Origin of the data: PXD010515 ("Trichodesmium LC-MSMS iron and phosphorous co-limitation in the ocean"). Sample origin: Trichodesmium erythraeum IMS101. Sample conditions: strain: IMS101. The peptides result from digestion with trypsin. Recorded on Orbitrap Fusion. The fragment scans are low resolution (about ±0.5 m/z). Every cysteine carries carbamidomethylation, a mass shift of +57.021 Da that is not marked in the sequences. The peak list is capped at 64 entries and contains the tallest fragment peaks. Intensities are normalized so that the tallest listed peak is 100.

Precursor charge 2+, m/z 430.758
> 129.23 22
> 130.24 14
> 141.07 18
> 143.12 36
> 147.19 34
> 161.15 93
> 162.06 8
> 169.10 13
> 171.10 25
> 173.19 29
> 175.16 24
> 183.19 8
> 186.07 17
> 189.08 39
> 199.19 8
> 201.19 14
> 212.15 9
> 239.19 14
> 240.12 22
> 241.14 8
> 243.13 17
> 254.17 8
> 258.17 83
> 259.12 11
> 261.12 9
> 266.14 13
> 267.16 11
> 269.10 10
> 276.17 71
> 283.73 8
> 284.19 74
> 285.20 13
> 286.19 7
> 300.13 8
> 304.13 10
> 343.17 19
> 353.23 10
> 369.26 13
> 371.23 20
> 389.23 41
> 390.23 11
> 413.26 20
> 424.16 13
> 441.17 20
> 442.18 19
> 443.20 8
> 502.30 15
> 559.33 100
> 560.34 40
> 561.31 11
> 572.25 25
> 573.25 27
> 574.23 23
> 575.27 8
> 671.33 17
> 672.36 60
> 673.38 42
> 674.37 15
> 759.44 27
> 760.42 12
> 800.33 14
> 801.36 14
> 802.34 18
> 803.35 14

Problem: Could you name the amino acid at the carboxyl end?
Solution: The residue is lysine (K).

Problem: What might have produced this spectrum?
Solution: TSLGLIEK - secure, 99%

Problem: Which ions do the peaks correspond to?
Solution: 147.19: y1, 161.15: a2, 171.10: b2-H2O, 189.08: b2, 258.17: y2-H2O, 276.17: y2, 284.19: b3-H2O, 371.23: y3-H2O or y7-H2O++, 389.23: y3, 390.23: y3 isotope, 502.30: y4, 559.33: y5, 560.34: y5 isotope, 672.36: y6, 759.44: y7, 760.42: y7 isotope

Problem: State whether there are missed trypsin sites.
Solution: Zero.

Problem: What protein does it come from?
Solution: Ribosome-recycling factor (frr, Q10Y49), residues 70 to 77.

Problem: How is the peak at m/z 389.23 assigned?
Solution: What appears at m/z 389.23 is y3, namely the last 3 residues (IEK), charge 1+.